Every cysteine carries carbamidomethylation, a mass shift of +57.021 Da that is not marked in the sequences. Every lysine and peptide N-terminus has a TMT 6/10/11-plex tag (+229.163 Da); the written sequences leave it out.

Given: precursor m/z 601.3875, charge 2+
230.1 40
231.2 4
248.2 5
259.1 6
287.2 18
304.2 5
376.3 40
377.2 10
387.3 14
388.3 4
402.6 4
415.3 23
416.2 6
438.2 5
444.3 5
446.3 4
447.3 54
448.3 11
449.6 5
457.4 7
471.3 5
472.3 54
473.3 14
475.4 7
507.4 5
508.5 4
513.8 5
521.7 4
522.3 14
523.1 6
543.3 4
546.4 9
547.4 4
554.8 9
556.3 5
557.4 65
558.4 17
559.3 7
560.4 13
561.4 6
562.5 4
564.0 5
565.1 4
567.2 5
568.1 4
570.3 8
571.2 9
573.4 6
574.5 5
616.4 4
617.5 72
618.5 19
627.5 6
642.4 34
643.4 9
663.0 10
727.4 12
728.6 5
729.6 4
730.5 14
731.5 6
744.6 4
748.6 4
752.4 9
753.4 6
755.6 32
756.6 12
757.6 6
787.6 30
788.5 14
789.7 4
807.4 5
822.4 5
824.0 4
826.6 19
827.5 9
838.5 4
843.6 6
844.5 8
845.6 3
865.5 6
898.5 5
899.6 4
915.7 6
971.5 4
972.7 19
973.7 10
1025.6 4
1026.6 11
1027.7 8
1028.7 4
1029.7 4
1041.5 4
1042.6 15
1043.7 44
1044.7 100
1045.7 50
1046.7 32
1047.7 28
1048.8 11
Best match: GQGIGIAK
Probability: 0.65
Next best: GQGLGLAK (confidence 0.35)
Observed mass: 1200.760 Da
Peak assignments under the best match:
617.5,y4
472.3,b3
447.3,y2
376.3,y1
642.4,b5
755.6,b6
787.6,y6
415.3,b2
618.5,y4 isotope
826.6,b7
287.2,b1
387.3,a2
473.3,b3 isotope
788.5,y6 isotope
730.5,y5
560.4,y3
756.6,b6 isotope
448.3,y2 isotope
377.2,y1 isotope
827.5,b7 isotope
643.4,b5 isotope
731.5,y5 isotope
561.4,y3 isotope
416.2,b2 isotope
915.7,y7
259.1,a1
444.3,a3

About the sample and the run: This sample is of Pelagomonas calceolata origin. Recorded for this sample: strain: CCMP1756; material: cells; medium: Aquil synthetic seawater; mixed conditions: iron replete, deplete and resupply at high and low light, day and night, plus pooled reference; fraction: 4. Digest: trypsin. The mass spectrometer used was LTQ Orbitrap Velos, with CID as the fragmentation method. Fragments were measured at unit resolution, so match them within 0.5 m/z.